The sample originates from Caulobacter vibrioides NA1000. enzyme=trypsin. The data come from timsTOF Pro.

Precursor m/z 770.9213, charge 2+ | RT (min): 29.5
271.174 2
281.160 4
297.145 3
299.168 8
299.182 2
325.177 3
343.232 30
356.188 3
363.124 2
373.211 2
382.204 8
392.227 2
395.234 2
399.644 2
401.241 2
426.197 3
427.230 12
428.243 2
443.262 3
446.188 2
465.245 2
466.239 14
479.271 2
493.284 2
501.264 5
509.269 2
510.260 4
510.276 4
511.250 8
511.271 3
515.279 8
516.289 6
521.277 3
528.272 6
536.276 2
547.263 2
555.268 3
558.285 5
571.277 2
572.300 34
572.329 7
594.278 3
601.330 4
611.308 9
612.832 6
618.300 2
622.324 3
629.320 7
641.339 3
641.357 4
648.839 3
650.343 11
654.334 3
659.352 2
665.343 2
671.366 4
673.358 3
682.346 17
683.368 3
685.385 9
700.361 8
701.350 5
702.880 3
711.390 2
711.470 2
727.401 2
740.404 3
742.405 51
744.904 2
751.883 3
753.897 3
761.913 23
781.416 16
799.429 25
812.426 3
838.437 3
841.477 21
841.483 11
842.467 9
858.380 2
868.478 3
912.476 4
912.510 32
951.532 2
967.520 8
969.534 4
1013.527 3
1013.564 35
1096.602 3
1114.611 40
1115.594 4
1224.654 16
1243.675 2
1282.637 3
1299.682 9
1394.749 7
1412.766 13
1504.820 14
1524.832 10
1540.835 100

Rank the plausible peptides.
* AGLGQTTAVGIGGDPVK: almost certain, 99%

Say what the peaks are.
343.23 y3; 515.28 y5; 572.30 y6; 685.39 y7; 742.41 y8; 841.48 y9; 912.51 y10; 1013.56 y11; 1114.61 y12; 1299.68 y14; 650.34 y14++; 1412.77 y15; 299.17 b4; 427.23 b5; 528.27 b6; 629.32 b7; 700.36 b8; 799.43 b9; 969.53 b11; 1394.75 b16; 555.27 y6-NH3; 1096.60 y12-H2O; 1224.65 y13-H2O; 612.83 y13-H2O++; 1282.64 y14-NH3; 641.34 y14-H2O++; 281.16 b4-H2O; 510.26 b6-H2O; 511.25 b6-NH3; 611.31 b7-H2O; 682.35 b8-H2O; 781.42 b9-H2O; 838.44 b10-H2O; 951.53 b11-H2O; 271.17 a4; 601.33 a7; 761.91 precursor-H2O++; 356.19 internal-GLGQ

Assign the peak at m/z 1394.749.
At m/z 1394.749: b16, corresponding to the first 16 residues (AGLGQTTAVGIGGDPV), charge 1+.

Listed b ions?
b4, b5, b6, b7, b8, b9, b11 and b16.

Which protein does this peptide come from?
Succinate--CoA ligase [ADP-forming] subunit alpha (sucD, A0A0H3C3C4), residues 168 to 184.